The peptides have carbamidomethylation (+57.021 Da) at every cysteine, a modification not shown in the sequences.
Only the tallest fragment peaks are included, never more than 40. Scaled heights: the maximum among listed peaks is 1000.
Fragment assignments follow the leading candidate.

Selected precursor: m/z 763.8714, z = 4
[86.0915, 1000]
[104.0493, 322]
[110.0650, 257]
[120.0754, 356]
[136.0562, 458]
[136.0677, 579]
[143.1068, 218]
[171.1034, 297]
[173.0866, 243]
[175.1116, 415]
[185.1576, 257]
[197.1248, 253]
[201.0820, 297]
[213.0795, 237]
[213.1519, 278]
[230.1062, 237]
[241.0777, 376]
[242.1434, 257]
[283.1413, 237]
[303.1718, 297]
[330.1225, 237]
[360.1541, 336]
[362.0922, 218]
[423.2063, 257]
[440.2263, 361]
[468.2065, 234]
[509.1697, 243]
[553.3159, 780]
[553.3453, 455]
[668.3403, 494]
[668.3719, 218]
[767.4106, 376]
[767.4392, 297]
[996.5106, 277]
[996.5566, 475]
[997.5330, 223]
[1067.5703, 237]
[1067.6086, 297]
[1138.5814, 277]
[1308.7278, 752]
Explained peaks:
  104.05 immonium M
  303.17 y2
  423.21 y3-NH3
  440.23 y3
  553.32 y4
  668.34 y5
  767.41 y6
  996.51 y8
  1067.57 y9
  1138.58 y10
Putative peptide: IVDDMFETMYAEEGIGLAATQVDIHQR (prob. 90%)
Monoisotopic mass: 3051.4318 Da; Bonds covered: 8 of 26

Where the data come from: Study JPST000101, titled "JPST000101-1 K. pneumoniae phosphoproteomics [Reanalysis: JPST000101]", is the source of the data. Sample from Klebsiella pneumoniae. Proteolytic enzyme: trypsin. Instrument | TripleTOF 5600.